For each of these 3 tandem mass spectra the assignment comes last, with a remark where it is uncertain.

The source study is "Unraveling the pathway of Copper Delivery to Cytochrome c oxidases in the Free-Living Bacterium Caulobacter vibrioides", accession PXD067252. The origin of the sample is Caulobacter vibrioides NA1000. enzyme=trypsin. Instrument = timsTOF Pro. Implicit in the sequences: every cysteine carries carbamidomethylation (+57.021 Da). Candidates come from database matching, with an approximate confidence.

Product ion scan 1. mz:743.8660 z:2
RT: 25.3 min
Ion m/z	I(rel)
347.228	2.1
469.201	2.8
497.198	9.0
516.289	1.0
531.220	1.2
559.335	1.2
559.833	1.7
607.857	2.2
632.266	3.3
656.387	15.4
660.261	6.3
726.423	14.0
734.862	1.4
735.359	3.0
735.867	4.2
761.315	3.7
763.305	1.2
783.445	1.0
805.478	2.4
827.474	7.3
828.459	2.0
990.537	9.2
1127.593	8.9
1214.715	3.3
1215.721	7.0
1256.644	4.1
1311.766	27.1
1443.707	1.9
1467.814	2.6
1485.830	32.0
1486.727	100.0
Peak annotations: 469.201: a4 | 497.198: b4 | 516.289: y4 | 531.220: int(EHYT) | 632.266: a5 | 660.261: b5 | 726.423: y6 | 734.862: prec-H2O^2+ | 735.359: prec-NH3^2+ | 735.867: prec-NH3^2+ 13C | 761.315: b6 | 827.474: y7 | 990.537: y8 | 1127.593: y9 | 1256.644: y10 | 1486.727: prec
Putative IDs:
1) TEEHYTPLNNIR (confident, 99%)
From protein: 2-oxoglutarate dehydrogenase E1 component (sucA, A0A0H3C4B5)
Probable co-eluting peptide: SSPPPSKPVYVSIK (2+, m/z 743.42): 347.228: y3 | 805.478: y7 | 1214.715: y11 | 1311.766: y12

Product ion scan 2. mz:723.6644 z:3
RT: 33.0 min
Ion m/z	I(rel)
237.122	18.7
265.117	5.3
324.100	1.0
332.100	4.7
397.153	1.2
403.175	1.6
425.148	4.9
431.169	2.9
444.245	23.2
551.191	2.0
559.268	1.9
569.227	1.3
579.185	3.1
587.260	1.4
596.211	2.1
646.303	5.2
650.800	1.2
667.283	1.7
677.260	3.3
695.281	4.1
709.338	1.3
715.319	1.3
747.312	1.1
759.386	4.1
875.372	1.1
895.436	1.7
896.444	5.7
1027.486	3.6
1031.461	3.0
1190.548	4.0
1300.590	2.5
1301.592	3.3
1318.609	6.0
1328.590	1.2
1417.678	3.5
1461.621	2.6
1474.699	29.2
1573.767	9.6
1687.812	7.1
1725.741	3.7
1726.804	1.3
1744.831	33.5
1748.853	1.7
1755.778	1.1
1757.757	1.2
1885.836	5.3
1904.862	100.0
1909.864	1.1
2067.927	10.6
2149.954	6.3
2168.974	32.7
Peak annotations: 237.122: a2 | 265.117: b2 | 324.100: int(YC) | 332.100: int(CGN) | 397.153: a3 | 425.148: b3 | 431.169: int(CGNV) | 444.245: y4 | 559.268: y5 | 579.185: b5-NH3 | 587.260: y10-NH3^2+ | 596.211: b5 | 646.303: y6 | 650.800: y11-H2O^2+ | 667.283: a6 | 695.281: b6 | 709.338: y12^2+ | 759.386: y7 | 896.444: y8 | 1027.486: y9 | 1190.548: y10 | 1300.590: y11-H2O | 1301.592: y11-NH3 | 1318.609: y11 | 1417.678: y12 | 1474.699: y13 | 1573.767: y14 | 1687.812: y15 | 1725.741: b15 | 1726.804: y16-H2O | 1744.831: y16 | 1904.862: y17 | 2067.927: y18 | 2168.974: prec
Putative IDs:
1) TYCGNVGVQYMHISDPAEK (confident, 99%)
From protein: 2-oxoglutarate dehydrogenase E1 component (sucA, A0A0H3C4B5)

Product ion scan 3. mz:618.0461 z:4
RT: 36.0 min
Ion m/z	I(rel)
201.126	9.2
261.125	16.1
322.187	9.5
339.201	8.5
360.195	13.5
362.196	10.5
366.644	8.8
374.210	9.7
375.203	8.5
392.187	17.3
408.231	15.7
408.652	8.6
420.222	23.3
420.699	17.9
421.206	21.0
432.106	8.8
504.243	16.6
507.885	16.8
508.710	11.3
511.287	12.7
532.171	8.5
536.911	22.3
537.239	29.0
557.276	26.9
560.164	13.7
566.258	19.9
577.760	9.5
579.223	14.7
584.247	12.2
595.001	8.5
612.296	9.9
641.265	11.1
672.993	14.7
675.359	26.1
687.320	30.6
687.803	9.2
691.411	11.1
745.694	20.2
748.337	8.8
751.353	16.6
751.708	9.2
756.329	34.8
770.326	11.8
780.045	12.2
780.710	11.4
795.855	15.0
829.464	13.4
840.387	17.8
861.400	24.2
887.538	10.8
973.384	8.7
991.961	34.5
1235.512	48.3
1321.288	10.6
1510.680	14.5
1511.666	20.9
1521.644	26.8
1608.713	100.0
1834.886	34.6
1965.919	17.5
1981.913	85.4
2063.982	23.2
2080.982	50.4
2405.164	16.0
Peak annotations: 392.187: y7^2+ | 420.222: y4 | 420.699: y8^2+ | 504.243: b5 | 536.911: y15^3+ | 557.276: y5 | 577.760: y11^2+ | 584.247: int(PHGYE) | 612.296: y17^3+ | 641.265: int(PHGYEG) | 687.803: y13^2+ | 745.694: y21^3+ | 751.353: b14^2+ | 756.329: y14^2+ | 795.855: y15-H2O^2+ | 840.387: y8 | 861.400: y16^2+ | 1511.666: y14 | 1608.713: y15 | 1834.886: y17 | 1965.919: y18
Putative IDs:
1) M(ox)SGLVMLLPHGYEGQGPEHSSAR (leaning, 75%)
2) MSGLVM(ox)LLPHGYEGQGPEHSSAR (doubtful, 25%)
From protein: 2-oxoglutarate dehydrogenase E1 component (sucA, A0A0H3C4B5)